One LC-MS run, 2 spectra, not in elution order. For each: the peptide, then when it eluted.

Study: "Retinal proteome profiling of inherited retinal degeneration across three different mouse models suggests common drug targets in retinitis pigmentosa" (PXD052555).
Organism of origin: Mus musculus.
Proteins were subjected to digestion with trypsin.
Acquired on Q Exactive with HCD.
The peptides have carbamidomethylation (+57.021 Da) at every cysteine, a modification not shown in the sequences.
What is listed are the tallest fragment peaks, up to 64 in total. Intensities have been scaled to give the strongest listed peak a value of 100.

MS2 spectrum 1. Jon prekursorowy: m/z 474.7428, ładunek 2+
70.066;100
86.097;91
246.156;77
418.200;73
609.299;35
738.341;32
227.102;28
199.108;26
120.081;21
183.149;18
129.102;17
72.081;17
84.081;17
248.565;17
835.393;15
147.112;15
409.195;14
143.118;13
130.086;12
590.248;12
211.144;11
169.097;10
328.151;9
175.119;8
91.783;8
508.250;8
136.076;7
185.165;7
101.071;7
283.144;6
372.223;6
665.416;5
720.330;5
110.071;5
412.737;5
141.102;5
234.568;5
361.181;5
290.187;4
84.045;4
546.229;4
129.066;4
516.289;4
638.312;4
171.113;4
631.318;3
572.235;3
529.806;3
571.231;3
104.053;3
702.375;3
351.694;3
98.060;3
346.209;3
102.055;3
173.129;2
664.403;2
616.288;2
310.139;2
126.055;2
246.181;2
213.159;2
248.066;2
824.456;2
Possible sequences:
1) LPETFDAR (almost certain, 99%)
Matched peaks:
- 70.07: Imm-P
- 86.10: Imm-L/I
- 246.16: y2
- 418.20: y7 2+
- 609.30: y5
- 738.34: y6
- 227.10: PE internal
- 199.11: PE-CO internal
- 120.08: Imm-F
- 183.15: a2
- 835.39: y7
- 409.20: y7-H2O 2+
- 590.25: PETFD internal
- 211.14: b2
- 328.15: PET internal
- 175.12: y1
- 508.25: y4
- 720.33: y6-H2O
- 361.18: y3
- 84.05: Imm-E-H2O
- 102.06: Imm-E
- 310.14: PET-H2O internal
Eluted at 47.9 min

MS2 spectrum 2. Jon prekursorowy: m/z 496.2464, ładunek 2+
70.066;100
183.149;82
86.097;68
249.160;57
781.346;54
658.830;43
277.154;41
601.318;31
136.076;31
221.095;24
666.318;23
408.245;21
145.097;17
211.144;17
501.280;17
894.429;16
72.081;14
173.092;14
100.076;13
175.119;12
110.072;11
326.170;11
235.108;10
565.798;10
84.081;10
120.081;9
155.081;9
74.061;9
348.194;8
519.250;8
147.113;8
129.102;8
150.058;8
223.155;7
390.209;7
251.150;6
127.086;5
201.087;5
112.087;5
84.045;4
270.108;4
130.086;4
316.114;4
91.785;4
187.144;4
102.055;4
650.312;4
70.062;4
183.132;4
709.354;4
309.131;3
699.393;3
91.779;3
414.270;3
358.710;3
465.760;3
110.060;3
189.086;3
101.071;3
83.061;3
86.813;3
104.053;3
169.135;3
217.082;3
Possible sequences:
1) PIDFETNR (almost certain, 99%)
Matched peaks:
- 70.07: Imm-P
- 183.15: a2
- 86.10: Imm-L/I
- 781.35: y6
- 666.32: y5
- 211.14: b2
- 894.43: y7
- 175.12: y1
- 326.17: b3
- 120.08: Imm-F
- 74.06: Imm-T
- 519.25: y4
- 390.21: y3
- 112.09: Imm-R-NH3
- 84.05: Imm-E-H2O
- 102.06: Imm-E
Eluted at 46.0 min